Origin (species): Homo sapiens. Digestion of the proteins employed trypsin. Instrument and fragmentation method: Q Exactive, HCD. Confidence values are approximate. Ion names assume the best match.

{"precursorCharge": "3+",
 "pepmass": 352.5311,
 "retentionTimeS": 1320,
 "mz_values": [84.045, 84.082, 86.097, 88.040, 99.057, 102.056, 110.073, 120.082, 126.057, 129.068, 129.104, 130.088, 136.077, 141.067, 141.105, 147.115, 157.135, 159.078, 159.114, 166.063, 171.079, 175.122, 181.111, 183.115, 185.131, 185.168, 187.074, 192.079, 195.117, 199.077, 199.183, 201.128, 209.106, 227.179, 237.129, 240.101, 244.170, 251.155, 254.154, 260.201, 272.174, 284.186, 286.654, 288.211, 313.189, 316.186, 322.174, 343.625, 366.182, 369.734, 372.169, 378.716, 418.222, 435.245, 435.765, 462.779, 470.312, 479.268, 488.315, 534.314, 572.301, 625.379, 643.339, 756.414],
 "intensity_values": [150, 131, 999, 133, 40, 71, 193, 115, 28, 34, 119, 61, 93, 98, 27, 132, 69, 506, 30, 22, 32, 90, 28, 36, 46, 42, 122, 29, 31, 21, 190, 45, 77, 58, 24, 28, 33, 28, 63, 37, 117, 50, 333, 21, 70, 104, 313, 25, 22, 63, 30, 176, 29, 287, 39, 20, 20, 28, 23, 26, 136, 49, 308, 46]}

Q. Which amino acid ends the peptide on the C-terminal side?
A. Residue: arginine (R).

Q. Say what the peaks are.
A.
ion	m/z
y1	175.122
y2	272.174
y3	435.245
y4	572.301
y4²⁺	286.654
y5	643.339
y5²⁺	322.174
y6	756.414
y6²⁺	378.716
b2	187.074
y3-NH3	418.222
a1	88.040
a2	159.078
internal AL-CO	157.135
internal AH-CO	181.111
internal AL	185.131
internal LI-CO	199.183
internal AH	209.106
internal LI	227.179
internal AHY	372.169
immonium L/I	86.097
immonium H	110.073
immonium Y	136.077

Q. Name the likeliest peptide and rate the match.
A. DALIAHYPR [99%]

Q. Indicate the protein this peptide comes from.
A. Splicing factor 3B subunit 1 (SF3B1, O75533), residues 1278 to 1286.